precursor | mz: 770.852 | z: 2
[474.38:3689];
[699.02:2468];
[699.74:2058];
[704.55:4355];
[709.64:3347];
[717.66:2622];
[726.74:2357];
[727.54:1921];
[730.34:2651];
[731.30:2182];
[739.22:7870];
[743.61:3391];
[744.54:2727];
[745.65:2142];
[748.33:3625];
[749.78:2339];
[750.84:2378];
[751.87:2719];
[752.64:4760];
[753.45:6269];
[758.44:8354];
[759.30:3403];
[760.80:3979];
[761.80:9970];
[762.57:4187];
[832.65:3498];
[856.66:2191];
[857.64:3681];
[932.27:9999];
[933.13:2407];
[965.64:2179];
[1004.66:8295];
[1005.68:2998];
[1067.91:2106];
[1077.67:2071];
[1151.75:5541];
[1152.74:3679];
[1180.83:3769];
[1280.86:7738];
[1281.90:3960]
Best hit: LM(+15.99)EFGDQTEIGER
Match probability: 0.99
Chemical formula: C64H101N17O25S
Matched intensity: 38%
Cleavages seen: 7 of 12
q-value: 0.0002
Precursor neutral mass: 1539.689 Da
Fragment matches:
[474.38:3689] [y4];
[699.02:2468] [?];
[699.74:2058] [?];
[704.55:4355] [y6];
[709.64:3347] [b6];
[717.66:2622] [?];
[726.74:2357] [?];
[727.54:1921] [?];
[730.34:2651] [?];
[731.30:2182] [?];
[739.22:7870] [?];
[743.61:3391] [?];
[744.54:2727] [?];
[745.65:2142] [?];
[748.33:3625] [?];
[749.78:2339] [?];
[750.84:2378] [?];
[751.87:2719] [?];
[752.64:4760] [?];
[753.45:6269] [?];
[758.44:8354] [?];
[759.30:3403] [?];
[760.80:3979] [?];
[761.80:9970] [parent-18^2];
[762.57:4187] [?];
[832.65:3498] [y7];
[856.66:2191] [?];
[857.64:3681] [?];
[932.27:9999] [?];
[933.13:2407] [?];
[965.64:2179] [?];
[1004.66:8295] [y9];
[1005.68:2998] [y9 M+1];
[1067.91:2106] [?];
[1077.67:2071] [?];
[1151.75:5541] [y10];
[1152.74:3679] [y10 M+1];
[1180.83:3769] [b10];
[1280.86:7738] [y11];
[1281.90:3960] [y11 M+1]

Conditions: The biological source of the sample is Selaginella moellendorffii. The peptides result from digestion with trypsin. The instrument used was Orbitrap Fusion Lumos. The fragment scans are low resolution (about ±0.5 m/z).